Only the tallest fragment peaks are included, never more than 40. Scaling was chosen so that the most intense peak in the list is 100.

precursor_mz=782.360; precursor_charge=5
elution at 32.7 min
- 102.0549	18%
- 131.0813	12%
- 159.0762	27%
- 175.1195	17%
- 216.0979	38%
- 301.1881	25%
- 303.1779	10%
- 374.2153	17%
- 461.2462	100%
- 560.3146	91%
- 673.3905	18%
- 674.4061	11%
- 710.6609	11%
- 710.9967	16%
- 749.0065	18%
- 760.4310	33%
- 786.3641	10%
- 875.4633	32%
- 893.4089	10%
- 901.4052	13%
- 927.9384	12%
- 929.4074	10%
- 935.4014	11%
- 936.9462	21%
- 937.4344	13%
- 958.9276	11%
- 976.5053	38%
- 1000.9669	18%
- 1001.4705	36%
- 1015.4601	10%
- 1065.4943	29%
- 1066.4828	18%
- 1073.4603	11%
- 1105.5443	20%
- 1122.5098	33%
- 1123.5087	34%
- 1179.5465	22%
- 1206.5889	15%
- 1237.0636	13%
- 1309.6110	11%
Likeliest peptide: TGGIGDSRPPSFHPHAGGGSQEN(deam)LDNDTETDSLVSAQR
Probability: 0.50
Next best: TGGIGDSRPPSFHPHAGGGSQENLDN(deam)DTETDSLVSAQR (confidence 0.30); other (confidence 0.20)
Precursor neutral mass: 3906.764 Da
Ions assigned (best match):
102.0549: immonium E
131.0813: a2
159.0762: b2
175.1195: y1
216.0979: b3
303.1779: y2
374.2153: y3
461.2462: y4
560.3146: y5
673.3905: y6
710.6609: b22^3
710.9967: b22^3+i
749.0065: b23^3
760.4310: y7
875.4633: y8
893.4089: b19^2
901.4052: b27^3
927.9384: b20-18^2
936.9462: b20^2
976.5053: y9
1000.9669: b21^2
1001.4705: b21^2+i
1065.4943: b22^2
1105.5443: y10
1179.5465: b24^2
1206.5889: y11
1237.0636: b25^2
1309.6110: b13

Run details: The analysed material came from Homo sapiens. Experimental condition: strain: HEK293T; material: cells, anti-FLAG immunoprecipitate (DVL3 gel band); genotype: FLAG-DVL3 overexpression; treatment: RIPK4 co-expression; extract: unenriched digest. enzyme=trypsin. The fragmentation method was HCD, and the measurements were made on LTQ Orbitrap Elite.